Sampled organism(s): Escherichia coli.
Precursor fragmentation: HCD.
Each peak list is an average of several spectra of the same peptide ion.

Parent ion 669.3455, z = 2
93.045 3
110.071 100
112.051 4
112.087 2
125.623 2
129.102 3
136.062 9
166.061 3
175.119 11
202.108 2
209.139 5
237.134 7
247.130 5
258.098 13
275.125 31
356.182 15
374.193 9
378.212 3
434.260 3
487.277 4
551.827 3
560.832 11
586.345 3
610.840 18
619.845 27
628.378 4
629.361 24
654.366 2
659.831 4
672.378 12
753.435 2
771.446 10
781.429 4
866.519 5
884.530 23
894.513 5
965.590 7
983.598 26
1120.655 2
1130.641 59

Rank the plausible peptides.
1. H[+79.9663]HVLVGGNAVVR [0.99]

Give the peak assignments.
175.119 -> y1, 672.378 -> y7, 771.446 -> y8, 884.530 -> y9, 983.598 -> y10, 1120.655 -> y11, 560.832 -> y11++, 209.139 -> int(HV-CO), 237.134 -> int(HV), 110.071 -> imm(H), 112.087 -> imm(R-NH3)